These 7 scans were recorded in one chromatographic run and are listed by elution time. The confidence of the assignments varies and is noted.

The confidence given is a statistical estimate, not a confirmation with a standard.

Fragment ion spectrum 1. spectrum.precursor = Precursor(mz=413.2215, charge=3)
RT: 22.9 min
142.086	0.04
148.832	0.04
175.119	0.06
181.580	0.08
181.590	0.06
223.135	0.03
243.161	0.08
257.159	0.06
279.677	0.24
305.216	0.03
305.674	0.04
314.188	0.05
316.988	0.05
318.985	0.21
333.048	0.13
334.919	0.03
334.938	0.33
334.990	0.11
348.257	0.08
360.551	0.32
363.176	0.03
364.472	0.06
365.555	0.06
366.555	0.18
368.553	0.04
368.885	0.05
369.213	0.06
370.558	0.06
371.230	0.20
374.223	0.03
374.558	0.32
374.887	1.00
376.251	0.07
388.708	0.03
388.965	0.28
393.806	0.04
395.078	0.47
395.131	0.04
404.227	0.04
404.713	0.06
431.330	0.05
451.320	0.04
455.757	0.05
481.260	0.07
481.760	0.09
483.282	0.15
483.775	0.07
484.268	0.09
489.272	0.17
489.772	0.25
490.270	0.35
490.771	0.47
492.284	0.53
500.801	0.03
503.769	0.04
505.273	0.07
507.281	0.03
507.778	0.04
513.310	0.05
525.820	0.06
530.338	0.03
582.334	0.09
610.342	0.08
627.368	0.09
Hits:
1. (+304.21)-AHS(+79.97)LRNR: highly likely, 90%
Assigned peaks: 175.119 is y1, 223.135 is y3^2, 279.677 is y4^2, 363.176 is y5^2, 376.251 is b1, 513.310 is b2, 257.159 is b2^2, 627.368 is y5-H3PO4, 314.188 is y5-H3PO4^2, 582.334 is b3-H3PO4, 483.282 is b6-H3PO4^2, 348.257 is a1, 305.216 is tag ion

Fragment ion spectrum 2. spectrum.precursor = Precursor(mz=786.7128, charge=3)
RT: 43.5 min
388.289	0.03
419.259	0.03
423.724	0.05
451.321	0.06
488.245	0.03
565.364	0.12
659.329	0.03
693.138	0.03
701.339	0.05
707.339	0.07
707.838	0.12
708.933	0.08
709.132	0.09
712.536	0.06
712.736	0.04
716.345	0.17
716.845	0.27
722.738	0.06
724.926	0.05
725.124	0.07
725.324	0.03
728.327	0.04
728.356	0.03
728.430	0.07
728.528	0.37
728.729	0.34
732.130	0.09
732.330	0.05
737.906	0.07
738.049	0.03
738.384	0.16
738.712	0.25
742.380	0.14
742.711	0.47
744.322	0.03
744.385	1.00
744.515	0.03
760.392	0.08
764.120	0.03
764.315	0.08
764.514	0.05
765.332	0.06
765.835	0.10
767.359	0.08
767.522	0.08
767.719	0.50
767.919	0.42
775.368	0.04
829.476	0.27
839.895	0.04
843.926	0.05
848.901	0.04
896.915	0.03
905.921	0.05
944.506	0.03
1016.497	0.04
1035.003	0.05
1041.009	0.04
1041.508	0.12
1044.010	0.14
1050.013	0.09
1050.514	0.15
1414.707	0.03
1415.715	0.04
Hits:
1. (+304.21)-NS(+79.97)SRDELNNDTYNK(+304.21): about even, 50%
2. (+304.21)-NSS(+79.97)RDELNNDTYNK(+304.21): about even, 40%
Assigned peaks, taking the likeliest candidate: 451.321 is y1, 565.364 is y2, 728.430 is y3, 829.476 is y4, 944.506 is y5, 1414.707 is y9, 419.259 is b1, 765.332 is b10^2, 423.724 is b5-H3PO4^2, 488.245 is b6-H3PO4^2, 716.345 is b10-H3PO4^2, 716.845 is b10-H3PO4^2 M+1, 765.835 is b10^2 M+1, 1415.715 is y9 M+1

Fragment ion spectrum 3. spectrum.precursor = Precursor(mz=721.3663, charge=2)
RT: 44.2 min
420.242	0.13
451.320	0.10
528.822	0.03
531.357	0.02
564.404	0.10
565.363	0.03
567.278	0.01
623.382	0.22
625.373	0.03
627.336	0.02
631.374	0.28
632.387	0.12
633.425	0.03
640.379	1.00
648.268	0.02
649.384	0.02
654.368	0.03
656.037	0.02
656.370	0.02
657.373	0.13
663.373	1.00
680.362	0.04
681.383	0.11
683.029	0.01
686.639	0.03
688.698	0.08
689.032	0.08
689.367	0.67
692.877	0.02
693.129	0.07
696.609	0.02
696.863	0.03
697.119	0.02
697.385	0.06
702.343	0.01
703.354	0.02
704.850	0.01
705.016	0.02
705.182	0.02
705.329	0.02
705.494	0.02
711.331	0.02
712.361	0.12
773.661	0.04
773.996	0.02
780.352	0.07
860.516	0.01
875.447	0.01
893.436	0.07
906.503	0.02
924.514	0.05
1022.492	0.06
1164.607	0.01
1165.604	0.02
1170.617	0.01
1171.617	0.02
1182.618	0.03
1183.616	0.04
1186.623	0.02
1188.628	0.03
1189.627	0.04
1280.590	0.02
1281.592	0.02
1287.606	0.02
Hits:
1. (+304.21)-DM(+15.99)GSS(+79.97)LK(+304.21): highly likely, 90%
Assigned peaks: 451.320 is y1, 564.404 is y2, 1022.492 is y6, 420.242 is b1, 567.278 is b2, 711.331 is b4, 633.425 is y3-H3PO4, 924.514 is y6-H3PO4, 780.352 is b5-H3PO4, 893.436 is b6-H3PO4, 689.367 is parent-CH4SO^2, 712.361 is parent-H2O^2

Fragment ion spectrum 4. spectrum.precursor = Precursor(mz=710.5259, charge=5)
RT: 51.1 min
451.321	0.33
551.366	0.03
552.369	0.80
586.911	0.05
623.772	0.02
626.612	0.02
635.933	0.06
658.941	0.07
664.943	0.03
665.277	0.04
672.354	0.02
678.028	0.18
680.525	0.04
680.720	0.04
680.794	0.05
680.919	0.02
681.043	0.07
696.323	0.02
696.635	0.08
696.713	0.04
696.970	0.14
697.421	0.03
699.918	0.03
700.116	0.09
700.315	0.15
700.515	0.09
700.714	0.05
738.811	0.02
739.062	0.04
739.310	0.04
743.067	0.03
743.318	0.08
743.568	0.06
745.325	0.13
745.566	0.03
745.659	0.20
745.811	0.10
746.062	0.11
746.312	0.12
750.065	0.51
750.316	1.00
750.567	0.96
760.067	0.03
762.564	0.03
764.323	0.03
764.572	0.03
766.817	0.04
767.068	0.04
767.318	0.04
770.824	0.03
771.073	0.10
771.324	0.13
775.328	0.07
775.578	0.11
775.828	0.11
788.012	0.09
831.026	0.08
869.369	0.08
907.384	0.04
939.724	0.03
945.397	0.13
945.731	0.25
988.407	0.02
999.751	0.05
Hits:
1. (+304.21)-STHSHQSDHQNDFS(+79.97)LQQEDNNYTK(+304.21): about even, 40%
2. (+304.21)-STHSHQS(+79.97)DHQNDFSLQQEDNNYTK(+304.21): less likely, 15%
3. (+304.21)-STHS(+79.97)HQSDHQNDFSLQQEDNNYTK(+304.21): less likely, 15%
4. (+304.21)-S(+79.97)THSHQSDHQNDFSLQQEDNNYTK(+304.21): less likely, 5%
Assigned peaks, taking the likeliest candidate: 451.321 is y1, 552.369 is y2, 664.943 is b14^3, 745.325 is b16^3, 788.012 is b17^3, 831.026 is b18^3, 869.369 is b19^3, 907.384 is b20^3, 945.397 is b21^3, 999.751 is b22^3, 697.421 is y3-H2O, 988.407 is b14-NH3^2, 665.277 is b14^3 M+1, 745.659 is b16^3 M+1, 945.731 is b21^3 M+1

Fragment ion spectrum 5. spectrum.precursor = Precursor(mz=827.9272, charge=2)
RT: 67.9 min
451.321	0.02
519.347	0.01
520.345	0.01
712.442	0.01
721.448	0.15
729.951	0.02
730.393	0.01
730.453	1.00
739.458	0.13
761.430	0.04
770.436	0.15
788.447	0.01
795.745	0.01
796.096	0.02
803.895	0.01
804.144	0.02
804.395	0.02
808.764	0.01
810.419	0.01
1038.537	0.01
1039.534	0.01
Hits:
1. (+304.21)-TLS(+79.97)LTHS(+79.97)K(+304.21): about even, 55%
2. (+304.21)-TLSLT(+79.97)HS(+79.97)K(+304.21): less likely, 25%
3. (+304.21)-TLS(+79.97)LT(+79.97)HSK(+304.21): less likely, 10%
Assigned peaks, taking the likeliest candidate: 451.321 is y1, 519.347 is b2, 520.345 is y2-H3PO4, 1038.537 is y6-H3PO4, 1039.534 is y6-H3PO4 M+1

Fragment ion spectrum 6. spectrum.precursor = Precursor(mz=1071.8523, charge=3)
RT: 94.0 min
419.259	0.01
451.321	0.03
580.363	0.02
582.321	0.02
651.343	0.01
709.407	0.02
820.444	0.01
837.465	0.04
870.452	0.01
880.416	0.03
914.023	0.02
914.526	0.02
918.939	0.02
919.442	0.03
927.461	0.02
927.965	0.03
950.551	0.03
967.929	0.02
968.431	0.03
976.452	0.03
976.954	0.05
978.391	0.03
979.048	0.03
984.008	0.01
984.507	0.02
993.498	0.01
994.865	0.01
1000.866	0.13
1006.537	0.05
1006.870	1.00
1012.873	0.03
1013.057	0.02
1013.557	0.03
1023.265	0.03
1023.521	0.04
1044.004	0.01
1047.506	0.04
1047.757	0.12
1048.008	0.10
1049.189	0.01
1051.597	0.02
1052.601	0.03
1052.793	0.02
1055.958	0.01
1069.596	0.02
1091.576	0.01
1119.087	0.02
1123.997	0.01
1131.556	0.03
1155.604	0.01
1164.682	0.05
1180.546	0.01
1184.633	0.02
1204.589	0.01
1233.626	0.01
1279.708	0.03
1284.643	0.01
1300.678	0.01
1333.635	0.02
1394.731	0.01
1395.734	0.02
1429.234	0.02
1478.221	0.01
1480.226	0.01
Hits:
1. (+304.21)-NYS(+79.97)NDIS(+79.97)EK(+304.21)DDLTIQEEK(+304.21): almost certain, 99%
Assigned peaks: 451.321 is y1, 580.363 is y2, 709.407 is y3, 837.465 is y4, 950.551 is y5, 1051.597 is y6, 1164.682 is y7, 1279.708 is y8, 1394.731 is y9, 914.023 is y10^2, 419.259 is b1, 582.321 is b2, 978.391 is b5, 967.929 is b10^2, 820.444 is y4-NH3, 1013.057 is y12-H3PO4^2, 1069.596 is y13-H3PO4^2, 651.343 is b3-H3PO4, 880.416 is b5-H3PO4, 993.498 is b6-H3PO4, 918.939 is b10-H3PO4^2, 976.452 is b11-H3PO4^2, 1123.997 is b13-NH3^2, 1180.546 is b14-NH3^2, 914.526 is y10^2 M+1, 919.442 is b10-H3PO4^2 M+1, 968.431 is b10^2 M+1, 976.954 is b11-H3PO4^2 M+1, 1013.557 is y12-H3PO4^2 M+1, 1395.734 is y9 M+1

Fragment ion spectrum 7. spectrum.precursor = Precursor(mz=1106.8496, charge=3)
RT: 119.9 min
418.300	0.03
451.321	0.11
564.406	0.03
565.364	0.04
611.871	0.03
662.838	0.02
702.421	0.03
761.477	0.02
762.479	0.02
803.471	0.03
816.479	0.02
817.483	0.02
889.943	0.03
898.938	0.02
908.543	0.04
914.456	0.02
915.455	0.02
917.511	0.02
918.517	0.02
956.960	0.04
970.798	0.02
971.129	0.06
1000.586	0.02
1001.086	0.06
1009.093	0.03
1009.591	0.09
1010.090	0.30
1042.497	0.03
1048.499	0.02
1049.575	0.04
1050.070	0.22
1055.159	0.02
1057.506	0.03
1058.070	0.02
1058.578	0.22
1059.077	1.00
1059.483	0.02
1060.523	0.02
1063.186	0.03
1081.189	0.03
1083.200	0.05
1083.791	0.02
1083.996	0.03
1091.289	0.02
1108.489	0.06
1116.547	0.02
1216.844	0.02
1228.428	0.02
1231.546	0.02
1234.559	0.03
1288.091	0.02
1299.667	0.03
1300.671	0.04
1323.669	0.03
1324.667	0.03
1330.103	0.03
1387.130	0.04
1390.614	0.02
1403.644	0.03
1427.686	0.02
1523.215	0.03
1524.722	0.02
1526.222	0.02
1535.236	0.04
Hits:
1. (+304.21)-IETIFS(+79.97)MSDDEETINYENTHNK(+304.21): about even, 50%
2. (+304.21)-IETIFSMS(+79.97)DDEETINYENTHNK(+304.21): less likely, 20%
3. (+304.21)-IETIFSMSDDEET(+79.97)INYENTHNK(+304.21): less likely, 10%
Assigned peaks, taking the likeliest candidate: 451.321 is y1, 565.364 is y2, 702.421 is y3, 803.471 is y4, 917.511 is y5, 1323.669 is y8, 418.300 is b1, 761.477 is b4, 908.543 is b5, 918.517 is y5 M+1, 1324.667 is y8 M+1

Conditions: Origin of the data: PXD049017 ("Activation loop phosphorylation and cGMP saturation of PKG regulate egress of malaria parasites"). The sample derives from Plasmodium falciparum 3D7. Digestion was done with trypsin. MS instrument: Orbitrap Eclipse | fragmentation: CID.